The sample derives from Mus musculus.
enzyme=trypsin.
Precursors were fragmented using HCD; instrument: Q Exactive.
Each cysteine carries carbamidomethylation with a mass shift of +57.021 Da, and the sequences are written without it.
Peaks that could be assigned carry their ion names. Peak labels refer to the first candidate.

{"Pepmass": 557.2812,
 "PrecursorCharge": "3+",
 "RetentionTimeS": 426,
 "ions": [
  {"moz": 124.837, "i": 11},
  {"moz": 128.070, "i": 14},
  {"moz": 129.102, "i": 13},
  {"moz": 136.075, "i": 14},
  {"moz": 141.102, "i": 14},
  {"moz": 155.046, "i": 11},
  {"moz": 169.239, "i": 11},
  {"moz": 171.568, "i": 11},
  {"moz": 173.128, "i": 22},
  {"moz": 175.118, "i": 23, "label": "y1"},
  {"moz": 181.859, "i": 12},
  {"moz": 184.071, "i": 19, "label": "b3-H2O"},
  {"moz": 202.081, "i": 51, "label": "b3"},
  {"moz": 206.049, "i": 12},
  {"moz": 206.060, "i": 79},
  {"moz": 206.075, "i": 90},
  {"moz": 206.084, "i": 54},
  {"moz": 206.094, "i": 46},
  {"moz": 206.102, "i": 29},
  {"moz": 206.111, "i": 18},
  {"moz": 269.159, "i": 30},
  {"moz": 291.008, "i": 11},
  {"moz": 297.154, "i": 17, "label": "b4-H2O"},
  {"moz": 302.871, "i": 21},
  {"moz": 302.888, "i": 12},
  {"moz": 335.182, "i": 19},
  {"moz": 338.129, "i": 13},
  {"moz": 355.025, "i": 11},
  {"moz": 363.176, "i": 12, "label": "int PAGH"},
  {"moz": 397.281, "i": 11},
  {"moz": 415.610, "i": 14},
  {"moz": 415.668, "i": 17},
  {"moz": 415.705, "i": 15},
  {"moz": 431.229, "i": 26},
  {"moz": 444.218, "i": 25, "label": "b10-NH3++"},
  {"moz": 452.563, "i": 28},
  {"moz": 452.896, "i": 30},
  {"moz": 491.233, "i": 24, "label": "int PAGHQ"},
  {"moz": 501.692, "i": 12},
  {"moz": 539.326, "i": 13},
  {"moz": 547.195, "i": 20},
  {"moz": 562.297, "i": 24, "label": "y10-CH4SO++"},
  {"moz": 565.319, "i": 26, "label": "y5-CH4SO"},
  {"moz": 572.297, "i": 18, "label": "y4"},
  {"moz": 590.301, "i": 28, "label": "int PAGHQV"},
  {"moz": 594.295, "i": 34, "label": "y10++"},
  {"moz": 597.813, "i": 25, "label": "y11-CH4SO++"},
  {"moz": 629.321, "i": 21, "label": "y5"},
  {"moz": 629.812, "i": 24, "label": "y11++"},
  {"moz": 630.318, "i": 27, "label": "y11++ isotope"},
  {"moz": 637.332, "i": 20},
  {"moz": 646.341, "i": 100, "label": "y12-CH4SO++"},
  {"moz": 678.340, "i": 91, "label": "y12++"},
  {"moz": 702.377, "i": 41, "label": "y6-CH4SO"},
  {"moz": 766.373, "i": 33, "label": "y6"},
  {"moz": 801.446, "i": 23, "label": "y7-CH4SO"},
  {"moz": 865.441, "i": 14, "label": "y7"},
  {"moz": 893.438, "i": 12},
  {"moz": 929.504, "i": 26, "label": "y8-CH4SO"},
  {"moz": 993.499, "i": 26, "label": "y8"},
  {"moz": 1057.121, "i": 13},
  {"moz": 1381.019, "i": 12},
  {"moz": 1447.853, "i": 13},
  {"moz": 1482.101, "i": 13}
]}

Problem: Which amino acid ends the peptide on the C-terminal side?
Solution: It is arginine (R).

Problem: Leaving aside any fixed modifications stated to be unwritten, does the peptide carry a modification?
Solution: Yes; oxidation on M14.

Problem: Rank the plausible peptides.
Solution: GGSLPAGHQVHGHM[+15.9949]LR - very strong

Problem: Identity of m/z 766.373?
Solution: The identity of the m/z 766.373 peak is y6: the last 6 residues (HGHMLR), charge 1+.